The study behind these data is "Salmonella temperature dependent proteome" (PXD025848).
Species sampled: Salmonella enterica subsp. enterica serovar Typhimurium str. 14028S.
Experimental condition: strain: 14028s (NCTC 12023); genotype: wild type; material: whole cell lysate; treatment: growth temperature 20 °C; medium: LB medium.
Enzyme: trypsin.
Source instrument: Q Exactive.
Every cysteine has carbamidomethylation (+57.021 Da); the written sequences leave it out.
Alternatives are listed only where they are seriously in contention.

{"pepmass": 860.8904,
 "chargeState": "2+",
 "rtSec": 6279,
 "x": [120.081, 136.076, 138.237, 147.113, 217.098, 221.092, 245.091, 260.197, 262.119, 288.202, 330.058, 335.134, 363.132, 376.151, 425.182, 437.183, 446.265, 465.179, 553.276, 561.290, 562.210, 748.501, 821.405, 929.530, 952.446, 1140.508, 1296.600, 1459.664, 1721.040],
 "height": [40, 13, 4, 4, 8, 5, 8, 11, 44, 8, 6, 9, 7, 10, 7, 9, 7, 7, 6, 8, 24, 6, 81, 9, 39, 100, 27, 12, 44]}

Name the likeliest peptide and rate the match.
{"FNYGVGMMPYDADIK": "confident, 99%"}

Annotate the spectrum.
y(1) (147.113); y(2) (260.197); y(4) (446.265); y(5) (561.290); y(7) (821.405); y(8) (952.446); y(10) (1140.508); y(12) (1296.600); y(13) (1459.664); b(2) (262.119); b(3) (425.182); b(2)-NH3 (245.091); b(4)-NH3 (465.179); int(YG) (221.092); int(NYG) (335.134); int(PYD) (376.151); imm F (120.081); imm Y (136.076)

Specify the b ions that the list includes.
b2 and b3.

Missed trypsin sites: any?
Count: 0.

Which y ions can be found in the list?
y1, y2, y4, y5, y7, y8, y10, y12 and y13.

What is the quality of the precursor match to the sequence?
A theoretical m/z of 860.8891 puts the error at +1.5 ppm.